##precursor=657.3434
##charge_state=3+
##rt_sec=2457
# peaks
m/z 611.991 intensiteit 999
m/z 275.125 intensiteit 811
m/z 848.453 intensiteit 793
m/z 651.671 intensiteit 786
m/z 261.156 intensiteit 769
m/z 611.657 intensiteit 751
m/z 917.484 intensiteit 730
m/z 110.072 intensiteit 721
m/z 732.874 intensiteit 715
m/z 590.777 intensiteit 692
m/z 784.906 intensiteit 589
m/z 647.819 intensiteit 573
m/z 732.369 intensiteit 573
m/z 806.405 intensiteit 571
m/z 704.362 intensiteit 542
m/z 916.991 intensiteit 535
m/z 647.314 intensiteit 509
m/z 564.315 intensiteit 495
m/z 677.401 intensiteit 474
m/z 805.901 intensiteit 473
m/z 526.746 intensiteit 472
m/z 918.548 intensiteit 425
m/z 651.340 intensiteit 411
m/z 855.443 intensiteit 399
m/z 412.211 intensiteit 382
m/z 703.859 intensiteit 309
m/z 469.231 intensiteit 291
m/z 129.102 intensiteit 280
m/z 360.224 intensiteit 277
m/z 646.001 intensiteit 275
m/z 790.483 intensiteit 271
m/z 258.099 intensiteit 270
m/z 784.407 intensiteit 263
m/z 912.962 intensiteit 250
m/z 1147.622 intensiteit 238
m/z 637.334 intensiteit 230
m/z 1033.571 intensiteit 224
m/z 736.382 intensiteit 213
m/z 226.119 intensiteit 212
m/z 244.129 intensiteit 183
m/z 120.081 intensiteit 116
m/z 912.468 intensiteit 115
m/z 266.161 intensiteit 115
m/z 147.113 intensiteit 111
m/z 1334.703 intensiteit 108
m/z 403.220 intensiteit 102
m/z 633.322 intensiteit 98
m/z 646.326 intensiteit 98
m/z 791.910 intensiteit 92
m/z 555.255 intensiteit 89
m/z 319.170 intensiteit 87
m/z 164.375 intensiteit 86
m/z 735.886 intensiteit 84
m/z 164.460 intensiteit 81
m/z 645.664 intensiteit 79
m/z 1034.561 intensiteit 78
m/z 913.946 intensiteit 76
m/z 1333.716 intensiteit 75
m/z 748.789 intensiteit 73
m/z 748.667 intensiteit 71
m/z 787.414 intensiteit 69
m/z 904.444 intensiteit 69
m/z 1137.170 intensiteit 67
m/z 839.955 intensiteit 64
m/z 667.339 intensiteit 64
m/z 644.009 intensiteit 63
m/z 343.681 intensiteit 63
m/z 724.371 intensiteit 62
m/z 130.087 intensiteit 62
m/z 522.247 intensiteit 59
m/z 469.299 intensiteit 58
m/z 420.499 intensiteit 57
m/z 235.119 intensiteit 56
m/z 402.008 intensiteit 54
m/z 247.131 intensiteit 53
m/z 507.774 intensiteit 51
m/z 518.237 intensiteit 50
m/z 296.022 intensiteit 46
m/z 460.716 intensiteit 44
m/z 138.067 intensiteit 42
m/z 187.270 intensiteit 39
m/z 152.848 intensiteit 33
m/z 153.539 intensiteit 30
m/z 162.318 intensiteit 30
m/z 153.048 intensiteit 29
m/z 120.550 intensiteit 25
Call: HHKPHWNDGAILGFVNK 99%
Modified residues: none
Monoisotopic mass: 1969.0071 Da
Share of listed intensity explained: 78%
Bond coverage: 16 of 16
Protein's organism: Homo sapiens
Neutral mass: 1969.008 Da
Stretches of unproven order: none
Ions assigned: 110.07 is immonium H; 120.08 is immonium F; 129.10 is y(1)-H2O; 130.09 is y(1)-NH3; 138.07 is b(2)^2; 147.11 is y(1); 235.12 is PH internal; 244.13 is y(2)-NH3; 247.13 is a(2); 261.16 is y(2); 266.16 is HK internal; 275.13 is b(2); 319.17 is b(5)^2; 360.22 is y(3); 403.22 is b(3); 412.21 is b(6)^2; 460.72 is b(7)-NH3^2; 469.23 is b(7)^2; 518.24 is b(8)-NH3^2; 526.75 is b(8)^2; 555.26 is b(9)^2; 564.32 is y(5); 590.78 is b(10)^2; 611.66 is y(16)^3; 611.99 is y(16)^3+i; 637.33 is b(5); 647.31 is b(11)^2; 647.82 is b(11)^2+i; 651.34 is precursor-H2O^3; 651.67 is precursor-NH3^3; 677.40 is y(6); 703.86 is b(12)^2; 732.37 is b(13)^2; 732.87 is b(13)^2+i; 735.89 is y(13)^2; 784.41 is y(14)^2; 790.48 is y(7); 805.90 is b(14)^2; 806.41 is b(14)^2+i; 848.45 is y(15)^2; 855.44 is b(15)^2; 912.47 is b(16)^2; 912.96 is b(16)^2+i; 916.99 is y(16)^2; 918.55 is y(9); 1033.57 is y(10); 1147.62 is y(11)

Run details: The material is from Homo sapiens. The protein sample was treated with trypsin for digestion. Fragmentation was carried out by HCD.